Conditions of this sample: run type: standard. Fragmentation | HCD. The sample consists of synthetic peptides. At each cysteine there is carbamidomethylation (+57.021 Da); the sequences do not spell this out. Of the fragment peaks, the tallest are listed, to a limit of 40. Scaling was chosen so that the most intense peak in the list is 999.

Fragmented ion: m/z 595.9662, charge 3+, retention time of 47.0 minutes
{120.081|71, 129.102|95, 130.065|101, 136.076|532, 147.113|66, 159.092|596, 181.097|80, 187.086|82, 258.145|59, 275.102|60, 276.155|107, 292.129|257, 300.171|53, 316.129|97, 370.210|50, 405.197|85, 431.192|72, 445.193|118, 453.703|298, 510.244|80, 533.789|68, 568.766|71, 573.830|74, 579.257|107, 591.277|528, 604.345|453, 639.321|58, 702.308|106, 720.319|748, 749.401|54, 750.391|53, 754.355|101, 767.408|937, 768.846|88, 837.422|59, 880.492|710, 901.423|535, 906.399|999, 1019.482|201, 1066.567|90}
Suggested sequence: KLQSFYLWEWEEK, probability 99%
PTMs: none
Formula: C87H120N18O23
Calculated mass: 1784.8774 Da
Error: -0.3 ppm
Share of listed intensity explained: 79%
Bonds covered: 8 of 12
Residues whose order the peaks leave open: K1-F5
Ion assignments:
120.08  imm(F)
129.10  y1-H2O
136.08  imm(Y)
147.11  y1
159.09  imm(W)
258.15  y2-H2O
276.16  y2
300.17  internal-LW
316.13  internal-WE
405.20  y3
445.19  y6-NH3++
453.70  y6++
510.24  y7++
533.79  b8++
591.28  y4
604.35  b5
702.31  y5-H2O
720.32  y5
749.40  b6-H2O
767.41  b6
880.49  b7
906.40  y6
1019.48  y7
1066.57  b8